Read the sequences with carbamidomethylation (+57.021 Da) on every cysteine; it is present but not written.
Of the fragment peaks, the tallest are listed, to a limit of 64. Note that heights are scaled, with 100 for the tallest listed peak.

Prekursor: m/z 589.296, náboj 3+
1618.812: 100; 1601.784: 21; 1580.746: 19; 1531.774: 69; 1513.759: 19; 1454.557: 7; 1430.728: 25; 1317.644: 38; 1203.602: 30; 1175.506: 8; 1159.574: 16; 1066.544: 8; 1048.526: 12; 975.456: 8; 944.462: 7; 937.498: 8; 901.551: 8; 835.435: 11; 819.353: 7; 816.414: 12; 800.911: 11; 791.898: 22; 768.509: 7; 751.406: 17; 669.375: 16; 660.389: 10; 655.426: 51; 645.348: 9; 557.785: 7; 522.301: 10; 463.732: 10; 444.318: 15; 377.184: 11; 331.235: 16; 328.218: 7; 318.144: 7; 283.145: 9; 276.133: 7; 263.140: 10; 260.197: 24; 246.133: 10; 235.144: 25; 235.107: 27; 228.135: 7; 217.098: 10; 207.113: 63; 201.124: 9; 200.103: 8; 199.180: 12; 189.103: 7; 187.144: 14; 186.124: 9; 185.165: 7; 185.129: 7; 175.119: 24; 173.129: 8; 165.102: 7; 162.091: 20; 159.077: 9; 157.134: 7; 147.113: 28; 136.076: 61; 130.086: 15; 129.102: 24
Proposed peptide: FSTLNHT(+27.99)NYSELALK - very likely
Molecular formula: C79H120N20O26 | Share of listed intensity explained: 57% | Bonds covered: 12 of 14 | Precursor neutral mass: 1764.866 Da | Order not fixed by the main ion series: N8-Y9, S10-E11
Annotated peaks: 147.113 -> y1, 260.197 -> y2, 331.235 -> y3, 444.318 -> y4, 660.389 -> y6, 937.498 -> y8, 1066.544 -> y9, 1203.602 -> y10, 1317.644 -> y11, 1430.728 -> y12, 1531.774 -> y13, 1618.812 -> y14, 235.107 -> b2, 129.102 -> y1-H2O, 130.086 -> y1-NH3, 1048.526 -> y9-H2O, 1513.759 -> y13-H2O, 217.098 -> b2-H2O, 318.144 -> b3-H2O, 1175.506 -> b10-H2O, 207.113 -> a2, 157.134 -> internal-LA-CO, 185.129 -> internal-LA, 228.135 -> internal-LN, 136.076 -> Y immonium

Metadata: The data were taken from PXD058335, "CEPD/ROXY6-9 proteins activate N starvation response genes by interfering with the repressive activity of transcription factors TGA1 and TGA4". Biological source: Arabidopsis thaliana. Conditions of this sample: strain: Col-0; material: root; treatment: biotin 150 µM, 1 h; extract: streptavidin pull-down of biotinylated proteins. The proteins were cleaved with trypsin. Instrument for these spectra: Q Exactive HF. These are deconvoluted peaks, so an ion of higher charge, the precursor included, can appear at its 1+ m/z.